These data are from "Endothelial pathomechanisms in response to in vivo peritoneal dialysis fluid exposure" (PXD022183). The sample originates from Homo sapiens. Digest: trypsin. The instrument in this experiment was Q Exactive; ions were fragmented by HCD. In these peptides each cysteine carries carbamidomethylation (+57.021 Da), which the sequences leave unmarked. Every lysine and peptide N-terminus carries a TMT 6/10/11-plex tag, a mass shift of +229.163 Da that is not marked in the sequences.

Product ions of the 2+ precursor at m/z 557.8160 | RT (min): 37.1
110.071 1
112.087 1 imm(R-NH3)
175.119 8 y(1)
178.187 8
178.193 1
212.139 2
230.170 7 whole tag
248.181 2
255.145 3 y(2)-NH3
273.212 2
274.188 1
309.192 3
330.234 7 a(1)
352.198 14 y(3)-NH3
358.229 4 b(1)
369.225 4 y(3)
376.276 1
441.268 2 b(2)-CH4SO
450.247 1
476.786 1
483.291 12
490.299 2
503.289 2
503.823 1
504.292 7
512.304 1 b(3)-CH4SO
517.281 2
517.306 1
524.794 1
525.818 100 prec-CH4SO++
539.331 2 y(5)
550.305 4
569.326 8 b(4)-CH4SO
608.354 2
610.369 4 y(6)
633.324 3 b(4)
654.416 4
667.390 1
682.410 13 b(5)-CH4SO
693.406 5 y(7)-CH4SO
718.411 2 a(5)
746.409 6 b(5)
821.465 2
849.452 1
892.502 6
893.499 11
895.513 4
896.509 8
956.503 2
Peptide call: QM(+15.99)AGLPPR (very strong, 99%)
Share of listed intensity explained: 66%
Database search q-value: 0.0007
Protein match: Microfibrillar-associated protein 5 (MFAP5, Q13361)
Residues: 142-149
Measured neutral mass: 1113.617 Da
Order taken from the database: none